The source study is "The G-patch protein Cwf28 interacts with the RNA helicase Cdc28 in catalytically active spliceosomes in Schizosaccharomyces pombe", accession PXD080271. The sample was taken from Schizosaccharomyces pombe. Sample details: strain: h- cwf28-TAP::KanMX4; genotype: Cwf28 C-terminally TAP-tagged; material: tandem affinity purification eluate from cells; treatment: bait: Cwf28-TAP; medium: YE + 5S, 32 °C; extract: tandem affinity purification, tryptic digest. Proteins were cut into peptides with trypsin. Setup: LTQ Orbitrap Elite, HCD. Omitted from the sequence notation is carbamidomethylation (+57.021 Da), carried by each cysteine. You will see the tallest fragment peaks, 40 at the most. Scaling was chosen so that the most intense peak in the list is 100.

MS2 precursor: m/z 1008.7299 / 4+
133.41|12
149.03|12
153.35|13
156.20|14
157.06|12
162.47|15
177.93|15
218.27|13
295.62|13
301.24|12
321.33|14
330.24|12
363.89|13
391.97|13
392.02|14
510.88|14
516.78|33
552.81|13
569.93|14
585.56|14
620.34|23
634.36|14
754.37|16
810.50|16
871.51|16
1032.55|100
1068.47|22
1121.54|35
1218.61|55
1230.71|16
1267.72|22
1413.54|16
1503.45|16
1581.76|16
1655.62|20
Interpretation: LVEFDSPSFVSDNGDIDEIQSMQFLGEPMAICLSLK
Confidence: 60%
Observed mass: 4030.890 Da
Peak annotations:
133.41|12 (unassigned)
149.03|12 (unassigned)
153.35|13 (unassigned)
156.20|14 (unassigned)
157.06|12 (unassigned)
162.47|15 (unassigned)
177.93|15 (unassigned)
218.27|13 (unassigned)
295.62|13 (unassigned)
301.24|12 (unassigned)
321.33|14 (unassigned)
330.24|12 (unassigned)
363.89|13 (unassigned)
391.97|13 (unassigned)
392.02|14 (unassigned)
510.88|14 (unassigned)
516.78|33 (y9^2)
552.81|13 (unassigned)
569.93|14 (unassigned)
585.56|14 (unassigned)
620.34|23 (y5)
634.36|14 (unassigned)
754.37|16 (unassigned)
810.50|16 (unassigned)
871.51|16 (unassigned)
1032.55|100 (y9)
1068.47|22 (unassigned)
1121.54|35 (b10)
1218.61|55 (y11)
1230.71|16 (unassigned)
1267.72|22 (unassigned)
1413.54|16 (unassigned)
1503.45|16 (unassigned)
1581.76|16 (unassigned)
1655.62|20 (unassigned)